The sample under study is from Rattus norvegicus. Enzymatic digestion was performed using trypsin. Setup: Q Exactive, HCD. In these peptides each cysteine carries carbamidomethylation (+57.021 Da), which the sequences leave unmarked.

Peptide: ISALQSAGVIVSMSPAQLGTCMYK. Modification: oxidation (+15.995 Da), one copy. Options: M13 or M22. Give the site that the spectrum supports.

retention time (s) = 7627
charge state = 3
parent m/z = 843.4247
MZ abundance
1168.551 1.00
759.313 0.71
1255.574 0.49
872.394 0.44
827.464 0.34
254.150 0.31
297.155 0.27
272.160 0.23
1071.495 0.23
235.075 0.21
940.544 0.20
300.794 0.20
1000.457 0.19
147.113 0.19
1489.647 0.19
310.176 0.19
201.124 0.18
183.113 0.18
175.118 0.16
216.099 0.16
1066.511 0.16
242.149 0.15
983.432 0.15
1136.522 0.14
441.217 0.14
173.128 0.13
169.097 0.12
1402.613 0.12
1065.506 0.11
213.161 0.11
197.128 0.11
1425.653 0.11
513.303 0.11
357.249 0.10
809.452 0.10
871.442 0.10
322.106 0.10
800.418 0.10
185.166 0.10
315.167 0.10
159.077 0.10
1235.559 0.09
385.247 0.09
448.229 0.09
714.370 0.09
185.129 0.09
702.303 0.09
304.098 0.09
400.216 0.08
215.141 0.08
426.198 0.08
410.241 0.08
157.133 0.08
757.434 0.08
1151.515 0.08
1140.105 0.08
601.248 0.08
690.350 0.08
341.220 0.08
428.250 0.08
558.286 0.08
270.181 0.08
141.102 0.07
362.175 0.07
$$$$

The peptide is ISALQSAGVIVSM[Oxidation]SPAQLGTCMYK; the site is M13. M13 fits y6+ at 759.313, y10+ at 1168.551 and y11+ at 1255.574; the alternative, M22, fails to.

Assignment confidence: 99%
Ions assigned:
141.102,PA-CO internal
147.113,y1+
157.133,AL-CO internal
159.077,SA internal
169.097,PA internal
173.128,a2+
183.113,b2-H2O+
185.129,AL internal
185.166,VI-CO internal
201.124,b2+
213.161,VI internal
216.099,QS internal
235.075,SM[Oxidation] internal
242.149,LQ internal
254.150,b3-H2O+
270.181,GVI internal
272.160,b3+
297.155,PAQ internal
304.098,SM[Oxidation]S-H2O internal
310.176,y2+
315.167,SAGV internal
322.106,SM[Oxidation]S internal
341.220,AGVI internal
357.249,a4+
385.247,b4+
400.216,SALQ internal
410.241,PAQL internal
441.217,y3+
513.303,b5+
601.248,y4+
759.313,y6+
809.452,b9-H2O+
827.464,b9+
872.394,y7+
940.544,b10+
983.432,y8-NH3+
1000.457,y8+
1071.495,y9+
1151.515,y10-NH3+
1168.551,y10+
1255.574,y11+
1402.613,y12+
1425.653,y13-CH4SO+
1489.647,y13+